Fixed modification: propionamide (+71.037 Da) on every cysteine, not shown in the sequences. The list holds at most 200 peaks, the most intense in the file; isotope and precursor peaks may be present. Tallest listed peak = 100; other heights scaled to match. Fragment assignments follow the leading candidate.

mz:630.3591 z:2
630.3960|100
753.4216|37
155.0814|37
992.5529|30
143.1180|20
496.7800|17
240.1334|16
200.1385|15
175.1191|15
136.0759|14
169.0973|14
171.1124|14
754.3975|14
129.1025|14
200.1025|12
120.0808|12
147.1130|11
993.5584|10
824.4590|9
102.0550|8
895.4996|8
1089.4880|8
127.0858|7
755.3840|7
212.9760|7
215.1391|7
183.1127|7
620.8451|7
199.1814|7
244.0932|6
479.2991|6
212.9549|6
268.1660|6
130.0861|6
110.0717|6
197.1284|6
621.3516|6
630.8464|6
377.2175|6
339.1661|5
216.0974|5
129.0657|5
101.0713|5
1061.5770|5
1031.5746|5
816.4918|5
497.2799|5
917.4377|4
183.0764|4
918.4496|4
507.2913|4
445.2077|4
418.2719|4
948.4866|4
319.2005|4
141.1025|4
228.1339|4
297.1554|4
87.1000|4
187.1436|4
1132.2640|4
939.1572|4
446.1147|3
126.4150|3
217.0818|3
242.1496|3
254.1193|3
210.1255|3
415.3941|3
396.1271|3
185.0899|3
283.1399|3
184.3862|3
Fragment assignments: y1 = 175.1191, y7 = 753.4216, y7^2 = 377.2175, y8 = 824.4590, y9 = 895.4996, y10 = 992.5529, y10^2 = 496.7800, b2 = 155.0814, b3 = 268.1660, b6 = 507.2913, a2 = 127.0858, a6 = 479.2991, PAA internal = 240.1334, imm E = 102.0550, y10^2 13C = 497.2799, y10 13C = 993.5584
Peptide call: GPLPAAPLAAPER
Reliability: secure
PTMs: none; Molecular formula: C57H94N16O16; Mass error: +0.2 ppm; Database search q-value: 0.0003; Observed mass: 1258.704 Da

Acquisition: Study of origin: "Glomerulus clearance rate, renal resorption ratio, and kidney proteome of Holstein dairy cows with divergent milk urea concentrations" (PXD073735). The sample derives from Bos taurus. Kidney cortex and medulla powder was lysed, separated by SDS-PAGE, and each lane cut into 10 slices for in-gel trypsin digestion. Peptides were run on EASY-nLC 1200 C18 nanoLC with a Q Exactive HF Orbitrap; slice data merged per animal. Sample details: strain: German Holstein; material: kidney cortex and medulla; medium: total mixed ration, 15% crude protein. Peptides were generated by digestion with trypsin. The peptides were measured on Q Exactive HF.